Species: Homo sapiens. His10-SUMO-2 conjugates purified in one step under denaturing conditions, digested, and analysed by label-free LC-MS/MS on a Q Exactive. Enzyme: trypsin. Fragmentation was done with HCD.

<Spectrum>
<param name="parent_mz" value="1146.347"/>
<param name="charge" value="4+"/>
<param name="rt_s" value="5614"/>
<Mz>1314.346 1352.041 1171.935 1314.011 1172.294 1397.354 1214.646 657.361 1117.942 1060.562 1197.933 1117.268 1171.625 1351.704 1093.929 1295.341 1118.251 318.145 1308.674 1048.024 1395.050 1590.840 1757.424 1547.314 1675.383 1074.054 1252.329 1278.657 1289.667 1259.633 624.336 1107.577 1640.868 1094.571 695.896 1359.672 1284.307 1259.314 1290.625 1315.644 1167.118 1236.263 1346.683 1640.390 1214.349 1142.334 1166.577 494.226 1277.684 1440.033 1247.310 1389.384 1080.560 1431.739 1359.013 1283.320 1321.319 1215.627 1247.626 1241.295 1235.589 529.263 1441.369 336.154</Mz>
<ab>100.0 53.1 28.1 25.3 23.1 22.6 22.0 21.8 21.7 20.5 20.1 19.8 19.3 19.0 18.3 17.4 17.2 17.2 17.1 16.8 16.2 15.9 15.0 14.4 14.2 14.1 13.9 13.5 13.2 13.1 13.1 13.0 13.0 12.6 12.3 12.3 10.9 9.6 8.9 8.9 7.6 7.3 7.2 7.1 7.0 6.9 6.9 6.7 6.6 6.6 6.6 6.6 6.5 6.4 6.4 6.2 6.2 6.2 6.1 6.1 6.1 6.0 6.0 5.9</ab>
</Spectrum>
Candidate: GTIQELGQNQYAVSGEIFVVDRN(+0.98)TVEITELPVRTWTQVYK (very likely, 85%); else something else (long shot, 15%)
Formula: C205H321N53O66
Backbone bonds with an ion: 11 of 39
Organism: Homo sapiens
Measured neutral mass: 4581.359 Da
Peak identities: 529.263 b(5) | 624.336 b(6)-H2O | 695.896 y(11)(2+) | 1080.560 y(18)-H2O(2+) | 1093.929 y(28)(3+) | 1171.935 y(30)(3+) | 1214.646 y(31)(3+) | 1277.684 y(10) | 1295.341 y(33)(3+) | 1314.346 y(34)(3+) | 1352.041 y(35)(3+) | 1395.050 y(36)(3+) | 1547.314 y(26)(2+) | 1590.840 y(27)(2+) | 1640.390 y(28)(2+) | 1757.424 y(30)(2+)